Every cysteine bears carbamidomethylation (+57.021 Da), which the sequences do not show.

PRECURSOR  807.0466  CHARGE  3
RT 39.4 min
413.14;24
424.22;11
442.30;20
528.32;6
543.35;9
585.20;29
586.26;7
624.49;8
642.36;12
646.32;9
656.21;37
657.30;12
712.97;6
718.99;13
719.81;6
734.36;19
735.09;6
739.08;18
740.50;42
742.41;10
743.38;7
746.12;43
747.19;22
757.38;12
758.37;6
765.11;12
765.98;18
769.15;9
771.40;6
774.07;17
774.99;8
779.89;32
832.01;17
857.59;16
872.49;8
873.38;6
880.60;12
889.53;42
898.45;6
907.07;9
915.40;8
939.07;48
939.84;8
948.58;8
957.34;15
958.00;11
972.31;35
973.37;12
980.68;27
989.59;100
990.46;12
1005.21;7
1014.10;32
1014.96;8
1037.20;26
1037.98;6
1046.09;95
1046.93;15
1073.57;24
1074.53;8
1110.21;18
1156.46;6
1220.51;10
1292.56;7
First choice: SLKLTVDDQQAM[Oxidation]TGQMAGDHTR
Probability: 99%
Mods: oxidation on M12 | Formula: C97H163N31O37S2 | Theoretical neutral mass: 2418.1268 Da | Share of listed intensity explained: 54% | Bonds covered: 15 of 21 | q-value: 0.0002 | Measured neutral mass: 2418.118 Da | Order not fixed by the main ion series: S1-L2, M12-T13, Q15-M16, H20-R22
Ion assignments:
mz,ion
413.14,y3
528.32,y4
585.20,y5
656.21,y6
915.40,y8
972.31,y9
1220.51,y11
646.32,y12^2
832.01,y15^2
889.53,y16^2
939.07,y17^2
989.59,y18^2
1046.09,y19^2
1110.21,y20^2
740.50,y20^3
442.30,b4
543.35,b5
642.36,b6
757.38,b7
872.49,b8
424.22,b4-H2O
586.26,y5+i
657.30,y6+i
758.37,b7+i
973.37,y9+i

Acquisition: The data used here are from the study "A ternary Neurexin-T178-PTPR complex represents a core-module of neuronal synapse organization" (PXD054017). Species listed for the study: Mus musculus and Rattus norvegicus. Experimental condition: material: brain membrane fraction; treatment: affinity purification with anti-NRX1-3; method: Orbitrap Elite, CID top10. The enzyme used for digestion was trypsin. Precursor fragmentation: CID. Fragment tolerance: 0.5 m/z.